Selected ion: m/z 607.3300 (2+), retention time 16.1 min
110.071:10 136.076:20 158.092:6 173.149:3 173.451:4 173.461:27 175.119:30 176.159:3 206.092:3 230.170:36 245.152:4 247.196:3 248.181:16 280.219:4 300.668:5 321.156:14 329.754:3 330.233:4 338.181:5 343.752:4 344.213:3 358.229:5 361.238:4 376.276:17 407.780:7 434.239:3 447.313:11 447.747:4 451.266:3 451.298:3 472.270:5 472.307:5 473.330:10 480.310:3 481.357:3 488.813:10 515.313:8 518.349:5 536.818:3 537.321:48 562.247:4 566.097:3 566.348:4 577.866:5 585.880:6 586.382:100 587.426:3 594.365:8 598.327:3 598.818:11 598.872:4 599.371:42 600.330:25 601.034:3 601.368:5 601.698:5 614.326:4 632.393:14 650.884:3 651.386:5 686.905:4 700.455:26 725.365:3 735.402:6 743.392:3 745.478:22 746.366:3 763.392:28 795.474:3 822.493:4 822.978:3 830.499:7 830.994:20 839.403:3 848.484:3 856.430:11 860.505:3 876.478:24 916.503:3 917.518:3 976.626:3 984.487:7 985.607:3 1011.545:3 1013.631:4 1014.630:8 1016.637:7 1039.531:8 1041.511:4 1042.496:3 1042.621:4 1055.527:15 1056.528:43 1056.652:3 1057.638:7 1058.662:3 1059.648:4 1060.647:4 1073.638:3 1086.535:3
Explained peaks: [(136.08, "imm Y"), (158.09, "y(1)-NH3"), (175.12, "y(1)"), (230.17, "whole tag"), (321.16, "y(2)-NH3"), (330.23, "a(1)"), (338.18, "y(2)"), (358.23, "b(1)"), (434.24, "y(3)-NH3"), (451.27, "y(3)"), (472.27, "b(2)"), (598.33, "parent-H2O++"), (598.82, "parent-NH3++"), (600.33, "b(3)"), (614.33, "y(4)"), (725.37, "y(5)-NH3"), (735.40, "a(4)"), (746.37, "b(4)-NH3"), (763.39, "b(4)"), (839.40, "y(6)-NH3"), (848.48, "a(5)"), (856.43, "y(6)"), (876.48, "b(5)"), (1011.55, "a(6)"), (1039.53, "b(6)")]
Plausible peptides:
- [+229.1629]-QNQYIYR, probability 0.99
Modified residues: a TMT 6/10/11-plex tag on the N-terminus | Molecular formula: C52[13C]4H85N14[15N]O15 | Monoisotopic mass: 1212.6454 Da | Precursor error: +0.0 ppm | Intensity explained: 28% | Protein's organism: Homo sapiens | Order not fixed by the main ion series: none

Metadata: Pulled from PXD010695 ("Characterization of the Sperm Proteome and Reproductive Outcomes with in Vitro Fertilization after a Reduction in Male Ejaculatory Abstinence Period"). Sample organism: Homo sapiens. Sample details: material: sperm from semen; clinical group: normal. Proteolytic enzyme: trypsin. Note that the data were acquired on Orbitrap Fusion with HCD fragmentation.